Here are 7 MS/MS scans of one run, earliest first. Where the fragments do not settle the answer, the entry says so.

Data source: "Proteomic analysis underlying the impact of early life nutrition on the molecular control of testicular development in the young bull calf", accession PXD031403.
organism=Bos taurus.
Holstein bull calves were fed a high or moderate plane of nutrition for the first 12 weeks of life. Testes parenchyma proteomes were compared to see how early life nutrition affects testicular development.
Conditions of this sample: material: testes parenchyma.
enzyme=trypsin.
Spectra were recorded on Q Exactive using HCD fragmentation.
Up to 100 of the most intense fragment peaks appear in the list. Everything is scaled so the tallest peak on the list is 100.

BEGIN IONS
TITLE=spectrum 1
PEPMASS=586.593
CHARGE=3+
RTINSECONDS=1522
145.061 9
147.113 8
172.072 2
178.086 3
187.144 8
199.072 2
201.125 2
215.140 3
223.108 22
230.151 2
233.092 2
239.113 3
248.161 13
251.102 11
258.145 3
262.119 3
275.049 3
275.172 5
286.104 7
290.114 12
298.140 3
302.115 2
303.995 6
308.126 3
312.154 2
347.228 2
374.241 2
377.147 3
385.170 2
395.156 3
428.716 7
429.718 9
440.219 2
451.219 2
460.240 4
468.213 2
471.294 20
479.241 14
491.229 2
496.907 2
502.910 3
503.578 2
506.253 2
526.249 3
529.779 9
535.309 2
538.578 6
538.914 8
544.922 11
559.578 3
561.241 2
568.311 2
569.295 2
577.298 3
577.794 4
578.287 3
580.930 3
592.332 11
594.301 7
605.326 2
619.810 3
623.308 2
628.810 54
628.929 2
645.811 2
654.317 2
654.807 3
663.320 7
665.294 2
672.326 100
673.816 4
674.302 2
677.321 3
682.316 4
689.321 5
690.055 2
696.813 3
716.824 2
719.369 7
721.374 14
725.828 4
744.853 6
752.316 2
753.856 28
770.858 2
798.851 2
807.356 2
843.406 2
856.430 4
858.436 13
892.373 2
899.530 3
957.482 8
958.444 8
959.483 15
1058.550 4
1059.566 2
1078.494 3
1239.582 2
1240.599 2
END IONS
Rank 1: no confident match

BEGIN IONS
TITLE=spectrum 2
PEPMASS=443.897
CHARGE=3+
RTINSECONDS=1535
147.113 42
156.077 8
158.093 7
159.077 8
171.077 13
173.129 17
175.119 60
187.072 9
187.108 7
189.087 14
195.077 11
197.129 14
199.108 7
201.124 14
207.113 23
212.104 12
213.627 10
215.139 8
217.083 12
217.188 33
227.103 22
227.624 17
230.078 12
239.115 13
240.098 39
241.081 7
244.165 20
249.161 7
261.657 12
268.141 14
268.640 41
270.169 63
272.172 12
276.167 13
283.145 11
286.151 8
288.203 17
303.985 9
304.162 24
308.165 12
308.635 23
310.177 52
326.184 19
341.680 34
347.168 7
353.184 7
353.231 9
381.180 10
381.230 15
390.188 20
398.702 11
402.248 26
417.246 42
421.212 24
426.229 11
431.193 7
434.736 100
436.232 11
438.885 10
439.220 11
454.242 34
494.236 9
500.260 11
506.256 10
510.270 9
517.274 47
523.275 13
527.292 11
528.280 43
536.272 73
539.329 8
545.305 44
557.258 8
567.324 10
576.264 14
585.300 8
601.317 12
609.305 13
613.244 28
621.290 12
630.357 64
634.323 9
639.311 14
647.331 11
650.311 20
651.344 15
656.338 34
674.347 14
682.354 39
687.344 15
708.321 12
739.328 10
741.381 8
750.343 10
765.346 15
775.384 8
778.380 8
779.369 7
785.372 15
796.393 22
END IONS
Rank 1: ERLEQEQLER
Assignment confidence: high
Elemental formula: C54H92N18O21
Annotated peaks: 175.119 y1, 304.162 y2, 417.246 y3, 545.305 y4, 674.347 y5, 286.151 b2, 528.280 b4, 656.338 b5, 158.093 y1-NH3, 527.292 y4-H2O, 268.141 b2-H2O, 381.230 b3-H2O, 510.270 b4-H2O, 639.311 b5-NH3

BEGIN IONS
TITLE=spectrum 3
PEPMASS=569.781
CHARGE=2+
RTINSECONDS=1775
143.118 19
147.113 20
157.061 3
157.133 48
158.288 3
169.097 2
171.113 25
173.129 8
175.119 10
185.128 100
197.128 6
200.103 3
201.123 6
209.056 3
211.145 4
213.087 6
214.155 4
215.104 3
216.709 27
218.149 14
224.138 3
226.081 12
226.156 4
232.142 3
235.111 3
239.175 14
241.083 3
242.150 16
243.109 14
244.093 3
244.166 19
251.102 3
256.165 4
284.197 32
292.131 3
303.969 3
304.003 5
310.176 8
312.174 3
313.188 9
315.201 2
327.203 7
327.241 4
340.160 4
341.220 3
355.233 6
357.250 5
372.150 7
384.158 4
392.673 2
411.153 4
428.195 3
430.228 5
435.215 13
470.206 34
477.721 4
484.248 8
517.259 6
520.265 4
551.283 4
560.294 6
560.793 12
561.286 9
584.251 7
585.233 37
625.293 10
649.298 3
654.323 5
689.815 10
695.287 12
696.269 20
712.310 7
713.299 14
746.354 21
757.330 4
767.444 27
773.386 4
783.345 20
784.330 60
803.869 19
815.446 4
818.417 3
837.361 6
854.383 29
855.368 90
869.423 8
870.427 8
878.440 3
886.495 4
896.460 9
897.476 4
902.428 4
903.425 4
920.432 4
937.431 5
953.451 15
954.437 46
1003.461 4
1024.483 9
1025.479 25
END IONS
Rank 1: IAVAAQN(deam)C(cam)YK
Assignment confidence: high
Alternative assignments: IAVAAQ(deam)NC(cam)YK (very low)
Elemental formula: C49H79N13O16S
Annotated peaks (top candidate): 147.113 y1, 310.176 y2, 470.206 y3, 585.233 y4, 713.299 y5, 784.330 y6, 392.673 y6++, 855.368 y7, 954.437 y8, 477.721 y8++, 1025.479 y9, 185.128 b2, 284.197 b3, 355.233 b4, 696.269 y5-NH3, 384.158 y6-NH3++, 157.133 a2, 327.241 a4, 143.118 AV-CO internal, 171.113 AV internal, 200.103 AQ internal, 242.150 AVA internal, 244.093 QN(deam) internal, 313.188 AVAA internal

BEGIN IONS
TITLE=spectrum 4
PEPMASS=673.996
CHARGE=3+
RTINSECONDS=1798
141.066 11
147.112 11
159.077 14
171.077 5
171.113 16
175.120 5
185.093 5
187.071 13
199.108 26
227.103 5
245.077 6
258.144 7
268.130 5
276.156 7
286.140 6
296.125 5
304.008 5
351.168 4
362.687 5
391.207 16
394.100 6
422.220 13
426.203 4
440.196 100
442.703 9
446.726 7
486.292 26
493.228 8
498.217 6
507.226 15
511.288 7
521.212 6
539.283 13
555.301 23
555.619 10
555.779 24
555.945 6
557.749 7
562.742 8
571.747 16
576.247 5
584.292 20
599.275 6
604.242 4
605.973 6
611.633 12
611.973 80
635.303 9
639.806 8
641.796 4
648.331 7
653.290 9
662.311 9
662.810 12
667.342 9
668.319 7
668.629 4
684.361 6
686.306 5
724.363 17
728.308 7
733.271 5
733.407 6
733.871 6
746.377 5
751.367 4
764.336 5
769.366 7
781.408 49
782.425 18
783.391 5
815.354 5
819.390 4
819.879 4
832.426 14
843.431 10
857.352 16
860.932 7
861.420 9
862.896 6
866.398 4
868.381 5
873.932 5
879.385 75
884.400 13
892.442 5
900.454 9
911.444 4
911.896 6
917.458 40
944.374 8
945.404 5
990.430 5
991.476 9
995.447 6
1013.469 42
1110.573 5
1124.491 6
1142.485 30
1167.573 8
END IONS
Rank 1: GEP(ox)GPTGIQGPP(ox)GPAGEEGKR
Assignment confidence: moderate
Annotated peaks: 175.120 y1, 746.377 y7, 843.431 y8, 422.220 y8++, 900.454 y9, 555.779 y11++, 1167.573 y12, 584.292 y12++, 832.426 y17++, 860.932 y18++, 917.458 y19++, 611.973 y19+++, 187.071 b2, 639.806 y13-NH3++, 724.363 y15-H2O++, 159.077 a2, 668.319 precursor-NH3+++

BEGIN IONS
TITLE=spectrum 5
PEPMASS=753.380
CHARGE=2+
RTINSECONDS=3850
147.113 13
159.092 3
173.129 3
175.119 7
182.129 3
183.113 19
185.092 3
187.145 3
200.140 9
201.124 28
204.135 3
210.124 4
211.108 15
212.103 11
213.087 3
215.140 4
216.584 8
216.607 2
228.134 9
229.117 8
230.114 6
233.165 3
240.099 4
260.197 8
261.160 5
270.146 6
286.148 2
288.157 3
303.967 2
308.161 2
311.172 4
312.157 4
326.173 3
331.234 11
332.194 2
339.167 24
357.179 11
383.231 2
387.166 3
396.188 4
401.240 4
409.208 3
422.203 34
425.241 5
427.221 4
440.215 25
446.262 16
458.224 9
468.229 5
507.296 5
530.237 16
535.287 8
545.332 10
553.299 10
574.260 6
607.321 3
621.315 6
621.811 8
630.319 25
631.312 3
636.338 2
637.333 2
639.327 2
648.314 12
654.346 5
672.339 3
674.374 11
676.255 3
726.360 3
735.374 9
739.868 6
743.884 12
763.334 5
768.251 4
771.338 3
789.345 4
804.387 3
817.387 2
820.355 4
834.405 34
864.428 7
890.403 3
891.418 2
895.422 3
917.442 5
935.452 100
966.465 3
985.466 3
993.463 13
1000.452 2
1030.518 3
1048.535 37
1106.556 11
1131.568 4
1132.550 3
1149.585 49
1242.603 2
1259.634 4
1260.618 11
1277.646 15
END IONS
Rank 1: Q(deam)VQTLTC(cam)EVDALK
Assignment confidence: very high
Elemental formula: C63H108N16O24S
Annotated peaks: 147.113 y1, 260.197 y2, 331.234 y3, 446.262 y4, 545.332 y5, 674.374 y6, 834.405 y7, 935.452 y8, 468.229 y8++, 1048.535 y9, 1149.585 y10, 1277.646 y11, 639.327 y11++, 229.117 b2, 357.179 b3, 458.224 b4, 917.442 y8-H2O, 1030.518 y9-H2O, 1131.568 y10-H2O, 1132.550 y10-NH3, 1259.634 y11-H2O, 1260.618 y11-NH3, 630.319 y11-H2O++, 211.108 b2-H2O, 339.167 b3-H2O, 440.215 b4-H2O, 553.299 b5-H2O, 654.346 b6-H2O, 201.124 a2, 187.145 TL-CO internal, 200.140 VQ-CO internal, 212.103 QT-H2O internal, 215.140 TL internal, 228.134 VQ internal, 230.114 QT internal

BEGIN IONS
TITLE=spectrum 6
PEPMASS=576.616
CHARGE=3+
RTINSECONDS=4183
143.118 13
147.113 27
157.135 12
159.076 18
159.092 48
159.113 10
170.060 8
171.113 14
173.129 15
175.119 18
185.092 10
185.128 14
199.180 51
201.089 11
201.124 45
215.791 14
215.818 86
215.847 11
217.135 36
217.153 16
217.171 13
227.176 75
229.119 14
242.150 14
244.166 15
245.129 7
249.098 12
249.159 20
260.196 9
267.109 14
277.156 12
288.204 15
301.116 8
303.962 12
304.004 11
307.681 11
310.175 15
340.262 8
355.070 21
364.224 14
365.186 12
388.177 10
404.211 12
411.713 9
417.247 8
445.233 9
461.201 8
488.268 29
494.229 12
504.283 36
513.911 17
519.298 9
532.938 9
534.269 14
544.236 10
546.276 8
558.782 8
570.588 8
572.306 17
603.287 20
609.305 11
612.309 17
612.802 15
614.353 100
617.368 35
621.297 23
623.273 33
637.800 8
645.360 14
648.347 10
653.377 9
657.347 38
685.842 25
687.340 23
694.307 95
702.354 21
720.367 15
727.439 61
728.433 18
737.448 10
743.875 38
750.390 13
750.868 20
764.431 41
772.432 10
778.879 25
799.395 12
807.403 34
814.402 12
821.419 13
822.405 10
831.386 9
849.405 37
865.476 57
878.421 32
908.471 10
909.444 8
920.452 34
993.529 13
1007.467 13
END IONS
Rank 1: EHPAVSVEALAEESMK isolated at M+1
Assignment confidence: very high
Elemental formula: C73H119N19O27S
Annotated peaks: 147.113 y1, 365.186 y3, 494.229 y4, 623.273 y5, 694.307 y6, 807.403 y7, 878.421 y8, 1007.467 y9, 799.395 y15++, 267.109 b2, 534.269 b5, 621.297 b6, 720.367 b7, 849.405 b8, 920.452 b9, 249.098 b2-H2O, 603.287 b6-H2O, 702.354 b7-H2O, 831.386 b8-H2O, 821.419 a8

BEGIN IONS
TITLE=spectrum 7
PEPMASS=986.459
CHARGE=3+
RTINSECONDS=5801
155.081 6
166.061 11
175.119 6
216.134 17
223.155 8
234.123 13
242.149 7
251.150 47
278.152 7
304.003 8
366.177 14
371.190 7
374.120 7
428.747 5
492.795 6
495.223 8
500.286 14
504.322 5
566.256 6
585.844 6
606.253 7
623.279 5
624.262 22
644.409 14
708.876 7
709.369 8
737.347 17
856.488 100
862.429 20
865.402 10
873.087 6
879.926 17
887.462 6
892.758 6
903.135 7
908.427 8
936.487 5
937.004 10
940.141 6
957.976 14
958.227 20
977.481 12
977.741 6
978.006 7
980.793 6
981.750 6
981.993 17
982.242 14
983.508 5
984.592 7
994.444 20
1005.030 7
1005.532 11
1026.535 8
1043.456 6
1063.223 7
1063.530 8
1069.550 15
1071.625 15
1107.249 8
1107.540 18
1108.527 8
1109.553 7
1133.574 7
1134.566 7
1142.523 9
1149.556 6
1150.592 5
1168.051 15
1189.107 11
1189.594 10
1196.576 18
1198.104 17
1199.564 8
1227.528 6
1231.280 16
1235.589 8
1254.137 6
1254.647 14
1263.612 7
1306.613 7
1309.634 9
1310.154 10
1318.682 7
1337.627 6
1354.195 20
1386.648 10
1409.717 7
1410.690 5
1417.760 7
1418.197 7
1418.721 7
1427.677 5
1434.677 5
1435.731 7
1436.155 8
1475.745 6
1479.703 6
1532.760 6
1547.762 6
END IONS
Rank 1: GPEGPQGP(ox)P(ox)GHVGP(ox)P(ox)GPDEC(cam)EILDIIMK
Assignment confidence: very low
Alternative assignments: GPEGPQGP(ox)P(ox)GHVGPP(ox)GP(ox)DEC(cam)EILDIIMK (very low)
Annotated peaks (top candidate): 278.152 y2, 504.322 y4, 879.926 y15++, 908.427 y16++, 957.976 y17++, 1168.051 y21++, 1196.576 y22++, 1337.627 y25++, 155.081 b2, 566.256 b6, 623.279 b7, 1043.456 b11, 1142.523 b12, 1227.528 b24++, 606.253 b7-NH3, 980.793 precursor-NH3+++